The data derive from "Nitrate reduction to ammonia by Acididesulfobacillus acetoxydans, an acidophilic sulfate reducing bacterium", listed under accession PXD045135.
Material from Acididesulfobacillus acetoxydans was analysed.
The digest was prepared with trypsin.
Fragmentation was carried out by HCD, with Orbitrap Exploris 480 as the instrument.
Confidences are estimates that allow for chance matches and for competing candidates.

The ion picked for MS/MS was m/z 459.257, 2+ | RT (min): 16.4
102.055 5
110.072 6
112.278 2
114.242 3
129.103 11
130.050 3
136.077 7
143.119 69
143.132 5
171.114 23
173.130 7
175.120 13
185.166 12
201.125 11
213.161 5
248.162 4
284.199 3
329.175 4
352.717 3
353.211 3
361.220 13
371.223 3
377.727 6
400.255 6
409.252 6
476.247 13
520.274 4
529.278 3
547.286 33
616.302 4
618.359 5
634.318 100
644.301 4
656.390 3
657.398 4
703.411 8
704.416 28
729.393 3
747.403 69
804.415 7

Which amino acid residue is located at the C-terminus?
Residue: arginine (R).

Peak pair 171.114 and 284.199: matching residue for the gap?
The difference is 113.085, which corresponds to leucine or isoleucine (L/I), residue mass 113.084.

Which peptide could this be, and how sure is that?
GILSADSVR (prob. 0.99)

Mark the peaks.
[(175.120, "y1 +R"), (361.220, "y3 +SV"), (476.247, "y4 +D"), (547.286, "y5 +A"), (634.318, "y6 +S"), (747.403, "y7 +L"), (171.114, "b2 +GI"), (284.199, "b3 +L"), (529.278, "y5-H2O"), (616.302, "y6-H2O"), (729.393, "y7-H2O"), (143.119, "a2"), (173.130, "int(LS-CO)"), (201.125, "int(LS)")]

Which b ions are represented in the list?
b2 and b3.

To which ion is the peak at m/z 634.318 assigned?
Ion y6 is the peak at m/z 634.318: the last 6 residues (SADSVR), charge 1+.

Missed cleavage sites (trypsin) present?
None present.